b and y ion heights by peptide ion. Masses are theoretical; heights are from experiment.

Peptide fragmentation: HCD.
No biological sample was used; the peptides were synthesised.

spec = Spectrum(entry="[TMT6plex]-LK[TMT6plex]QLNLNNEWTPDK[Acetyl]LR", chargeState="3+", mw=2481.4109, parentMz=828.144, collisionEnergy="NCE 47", mz=np.array([175.119, 288.203, 335.698, 343.254, 350.760, 414.789, 458.309, 471.331, 528.352, 573.336, 584.895, 641.916, 670.388, 698.937, 700.512, 763.459, 771.436, 828.571, 941.655, 957.515, 1055.698, 1200.601, 1314.644]), intensity=np.array([0.85, 0.13, 0.02, 0.40, 0.32, 0.63, 1.00, 0.32, 0.71, 0.10, 0.11, 0.14, 0.37, 0.07, 0.15, 0.02, 0.09, 0.13, 0.02, 0.10, 0.07, 0.02, 0.02]), label=["y1", "y2", "y5²⁺", "b1", "b2²⁺", "b3²⁺", "y3", "b4²⁺", "b5²⁺", "y4", "b6²⁺", "b7²⁺", "y5", "b8²⁺", "b2", "b9²⁺", "y6", "b3", "b4", "y7", "b5", "y9", "y10"])

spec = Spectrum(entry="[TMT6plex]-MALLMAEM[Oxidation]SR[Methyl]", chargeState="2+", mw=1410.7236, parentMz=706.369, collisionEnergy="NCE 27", mz=np.array([189.135, 361.211, 423.202, 432.248, 545.332, 623.282, 658.416, 754.322, 789.456, 860.494, 867.406, 980.490, 989.536, 1051.527]), intensity=np.array([0.40, 0.97, 0.46, 0.59, 0.83, 0.29, 1.00, 0.60, 0.65, 0.44, 0.52, 0.46, 0.76, 0.76]), label=["y1", "b1", "y3", "b2", "b3", "y5", "b4", "y6", "b5", "b6", "y7", "y8", "b7", "y9"])

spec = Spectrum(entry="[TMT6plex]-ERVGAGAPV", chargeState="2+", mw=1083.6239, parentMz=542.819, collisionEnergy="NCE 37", mz=np.array([215.139, 286.176, 336.206, 359.213, 371.724, 400.235, 435.753, 484.280, 515.314, 726.426, 742.441, 799.462, 870.500]), intensity=np.array([1.00, 0.03, 0.01, 0.02, 0.02, 0.13, 0.22, 0.15, 0.02, 0.04, 0.02, 0.10, 0.26]), label=["y2", "y3", "b4²⁺", "b1", "b5²⁺", "b6²⁺", "b7²⁺", "b8²⁺", "b2", "y8", "b5", "b6", "b7"])

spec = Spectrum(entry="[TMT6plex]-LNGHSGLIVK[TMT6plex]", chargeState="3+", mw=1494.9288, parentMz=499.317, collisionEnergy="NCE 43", mz=np.array([326.192, 343.254, 369.708, 376.276, 398.219, 454.761, 457.297, 475.344, 514.319, 588.428, 651.378, 701.512, 738.410, 758.534, 795.431, 845.566, 908.515]), intensity=np.array([0.40, 0.14, 0.30, 0.67, 0.44, 0.04, 0.39, 0.73, 1.00, 0.27, 0.08, 0.04, 0.03, 0.06, 0.05, 0.05, 0.01]), label=["b4²⁺", "b1", "b5²⁺", "y1", "b6²⁺", "b7²⁺", "b2", "y2", "b3", "y3", "b4", "y4", "b5", "y5", "b6", "y6", "b7"])

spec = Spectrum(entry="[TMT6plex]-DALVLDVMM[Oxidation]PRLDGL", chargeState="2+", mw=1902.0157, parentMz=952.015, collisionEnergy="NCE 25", mz=np.array([345.197, 416.234, 529.318, 628.387, 670.388, 741.471, 743.902, 744.402, 800.444, 817.424, 856.498, 857.957, 886.468, 948.464, 1047.533, 1086.607, 1233.642, 1275.644, 1558.833]), intensity=np.array([0.24, 0.11, 0.25, 0.36, 0.14, 0.18, 0.05, 0.06, 0.07, 0.07, 0.60, 1.00, 0.03, 0.07, 0.33, 0.05, 0.11, 0.15, 0.06]), label=["b1", "b2", "b3", "b4", "y6", "b5", "b11²⁺", "y13²⁺", "b12²⁺", "y7", "b6", "b13²⁺", "b14²⁺", "y8", "y9", "b8", "b9", "y11", "y14"])

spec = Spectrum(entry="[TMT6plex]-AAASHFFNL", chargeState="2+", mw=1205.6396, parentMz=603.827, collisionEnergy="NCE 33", mz=np.array([246.145, 301.207, 334.190, 372.244, 393.213, 407.724, 443.282, 481.258, 530.314, 538.280, 667.372, 814.441, 961.509]), intensity=np.array([0.07, 0.01, 1.00, 0.01, 0.03, 0.66, 0.05, 0.22, 0.24, 0.28, 0.28, 0.07, 0.01]), label=["y2", "b1", "b5²⁺", "b2", "y3", "b6²⁺", "b3", "b7²⁺", "b4", "b8²⁺", "b5", "b6", "b7"])

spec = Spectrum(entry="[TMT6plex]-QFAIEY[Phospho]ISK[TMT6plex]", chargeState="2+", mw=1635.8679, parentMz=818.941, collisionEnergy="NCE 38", mz=np.array([358.229, 376.276, 463.308, 505.297, 576.334, 689.418, 818.461, 948.464, 1132.585, 1174.575, 1261.607, 1279.654]), intensity=np.array([1.00, 0.42, 0.53, 0.54, 0.60, 0.32, 0.35, 0.09, 0.10, 0.05, 0.02, 0.11]), label=["b1", "y1", "y2", "b2", "b3", "b4", "b5", "y5", "y7", "b7", "b8", "y8"])

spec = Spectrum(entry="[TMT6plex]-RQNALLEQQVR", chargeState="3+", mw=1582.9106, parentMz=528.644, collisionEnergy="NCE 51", mz=np.array([175.119, 193.639, 257.669, 274.187, 314.690, 350.209, 386.271, 402.246, 406.751, 443.261, 463.293, 527.814, 530.305, 591.843, 628.373, 659.347, 699.410, 772.431, 812.494, 885.515, 925.578, 956.552, 1054.621, 1070.595]), intensity=np.array([1.00, 0.13, 0.08, 0.12, 0.43, 0.40, 0.25, 0.10, 0.42, 0.02, 0.19, 0.12, 0.22, 0.02, 0.20, 0.18, 0.17, 0.15, 0.13, 0.05, 0.03, 0.02, 0.03, 0.01]), label=["y1", "b1²⁺", "b2²⁺", "y2", "b3²⁺", "b4²⁺", "b1", "y3", "b5²⁺", "y7²⁺", "b6²⁺", "b7²⁺", "y4", "b8²⁺", "b3", "y5", "b4", "y6", "b5", "y7", "b6", "y8", "b7", "y9"])

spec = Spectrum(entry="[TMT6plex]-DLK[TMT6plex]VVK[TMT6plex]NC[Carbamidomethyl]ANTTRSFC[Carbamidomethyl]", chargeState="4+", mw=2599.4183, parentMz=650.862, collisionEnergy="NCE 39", mz=np.array([179.048, 326.117, 345.197, 408.273, 457.649, 457.807, 458.281, 495.664, 507.342, 549.007, 569.250, 572.686, 610.701, 644.383, 670.298, 678.066, 752.750, 794.382, 843.916, 885.388, 893.451, 956.425, 1116.456, 1230.499]), intensity=np.array([1.00, 0.11, 0.71, 0.27, 0.07, 0.23, 0.17, 0.11, 0.18, 0.13, 0.05, 0.09, 0.23, 0.08, 0.06, 0.09, 0.08, 0.05, 0.05, 0.13, 0.04, 0.09, 0.06, 0.07]), label=["y1", "y2", "b1", "b3²⁺", "b6³⁺", "b4²⁺", "b2", "b7³⁺", "b5²⁺", "b8³⁺", "y4", "b9³⁺", "b10³⁺", "b11³⁺", "y5", "b12³⁺", "y15³⁺", "y11²⁺", "y12²⁺", "y7", "y13²⁺", "y8", "y9", "y10"])

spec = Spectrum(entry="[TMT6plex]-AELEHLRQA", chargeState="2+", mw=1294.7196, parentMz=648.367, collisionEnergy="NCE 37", mz=np.array([218.114, 301.207, 374.215, 405.221, 430.250, 461.763, 487.299, 539.814, 543.334, 603.843, 624.358, 672.377, 753.400, 809.435, 866.484, 922.520, 995.527]), intensity=np.array([0.10, 0.29, 0.17, 0.84, 0.44, 0.16, 0.11, 0.77, 0.24, 0.17, 0.56, 1.00, 0.12, 0.33, 0.23, 0.12, 0.17]), label=["y2", "b1", "y3", "b5²⁺", "b2", "b6²⁺", "y4", "b7²⁺", "b3", "b8²⁺", "y5", "b4", "y6", "b5", "y7", "b6", "y8"])

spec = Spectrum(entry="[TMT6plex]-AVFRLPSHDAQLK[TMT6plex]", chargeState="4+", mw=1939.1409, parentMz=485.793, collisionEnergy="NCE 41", mz=np.array([301.207, 352.226, 376.276, 379.896, 400.276, 408.768, 418.238, 441.917, 457.295, 465.275, 489.360, 500.811, 547.344, 569.340, 617.418, 626.854, 662.372, 688.456, 703.445, 726.401, 803.482, 1000.614]), intensity=np.array([0.13, 0.30, 1.00, 0.06, 0.20, 0.10, 0.35, 0.03, 0.07, 0.01, 0.57, 0.95, 0.14, 0.13, 0.14, 0.42, 0.07, 0.07, 0.02, 0.02, 0.03, 0.01]), label=["b1", "b4²⁺", "y1", "b8³⁺", "b2", "b5²⁺", "b9³⁺", "b10³⁺", "b6²⁺", "y10³⁺", "y2", "b7²⁺", "b3", "b8²⁺", "y3", "b9²⁺", "b10²⁺", "y4", "b4", "b11²⁺", "y5", "b7"])

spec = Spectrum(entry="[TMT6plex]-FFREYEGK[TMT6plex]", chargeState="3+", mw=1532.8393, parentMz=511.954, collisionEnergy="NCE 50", mz=np.array([340.708, 376.276, 377.239, 405.229, 433.297, 524.307, 562.340, 680.408, 725.403, 854.446]), intensity=np.array([0.10, 0.18, 1.00, 0.05, 0.68, 0.39, 0.26, 0.02, 0.12, 0.05]), label=["b3²⁺", "y1", "b1", "b4²⁺", "y2", "b2", "y3", "b3", "y4", "y5"])